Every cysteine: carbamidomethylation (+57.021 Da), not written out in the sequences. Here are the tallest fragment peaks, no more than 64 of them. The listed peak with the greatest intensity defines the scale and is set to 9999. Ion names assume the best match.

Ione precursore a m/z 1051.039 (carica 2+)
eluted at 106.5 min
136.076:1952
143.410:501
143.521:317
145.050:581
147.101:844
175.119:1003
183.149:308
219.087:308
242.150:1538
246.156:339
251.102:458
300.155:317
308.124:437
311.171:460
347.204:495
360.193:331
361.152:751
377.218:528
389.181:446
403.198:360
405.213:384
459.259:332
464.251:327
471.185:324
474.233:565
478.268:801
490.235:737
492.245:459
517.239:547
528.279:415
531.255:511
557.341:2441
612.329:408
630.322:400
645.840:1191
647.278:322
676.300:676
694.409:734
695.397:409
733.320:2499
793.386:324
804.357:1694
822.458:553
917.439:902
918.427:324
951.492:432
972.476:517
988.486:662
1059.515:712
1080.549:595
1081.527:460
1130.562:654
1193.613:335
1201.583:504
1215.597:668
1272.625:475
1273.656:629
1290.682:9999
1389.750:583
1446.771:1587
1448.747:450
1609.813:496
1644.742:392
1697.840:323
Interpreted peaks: y1 +R (175.119), y2 +A (246.156), y3 +T (347.204), y5 +PI (557.341), y7 +QH (822.458), y8 +E (951.492), y9 +E (1080.549), y11 +PI (1290.682), y11^2+ (645.840), y12 +V (1389.750), y13 +G (1446.771), b3 +AGL (242.150), b4 +Y (405.213), b5 +S (492.245), y11-17 (1273.656), b5-18 (474.233), b8-18 (793.386), a4 (377.218), a5 (464.251), int. YS (251.102), int. SYG (308.124), int. YSYG (471.185), imm(Y) (136.076)
Possible peptides: {"AGLYSYGVPIEEQHPITAR": "very strong, 99%"}
Elemental formula: C95H145N25O29
Monoisotopic mass: 2100.0640 Da
Explained intensity: 53%
Cleavages seen: 13 of 18
Organism: Chlamydomonas reinhardtii

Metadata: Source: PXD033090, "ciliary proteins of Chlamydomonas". The specimen is from Chlamydomonas reinhardtii. Recorded for this sample: strain: 21gr (CC-1690, mt+); genotype: wild type; material: cilia. Enzyme used for proteolysis: trypsin. Instrument and fragmentation method: Q Exactive HF, HCD.